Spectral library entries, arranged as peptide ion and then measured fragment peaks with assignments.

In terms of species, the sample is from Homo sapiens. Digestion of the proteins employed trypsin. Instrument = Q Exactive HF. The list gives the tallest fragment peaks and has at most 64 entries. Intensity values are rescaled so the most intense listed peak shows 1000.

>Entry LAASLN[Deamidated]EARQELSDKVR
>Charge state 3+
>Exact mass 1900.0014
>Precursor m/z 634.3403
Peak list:
110.072;163
115.087;43
120.081;258
129.103;502
130.065;43
130.086;63
133.043;66
136.076;263
147.113;111
157.134;422 a2
158.093;51 y1-NH3
159.076;62 AS internal
159.092;49
169.134;55
171.077;59
173.130;58 SL-CO internal
175.119;338 y1
185.129;431 b2
185.164;50
197.128;42
201.123;95 SL internal
227.102;49
240.135;108
255.146;62
300.113;63
312.166;52
402.285;171 y3
497.771;78
517.313;58 y4
571.210;69
601.342;146 y10^2
604.339;51 y5
612.288;52
625.303;69
646.354;94
665.859;165 y11^2
681.414;64
697.403;181
715.361;41
717.418;45
722.441;83
723.369;311 y12^2
768.441;105
779.916;187 y13^2
814.913;52 y14-NH3^2
823.431;464 y14^2
824.420;51
828.452;71
838.522;358
849.942;92 y15-H2O^2
850.444;118 y15-NH3^2
850.934;59
858.950;1000 y15^2
885.459;46 y16-H2O^2
885.956;60 y16-NH3^2
894.469;554 y16^2
895.450;56
897.465;52
994.534;124
995.517;45
996.450;61
1025.527;44
1315.609;56
1386.640;42
//
Confidence: 0.99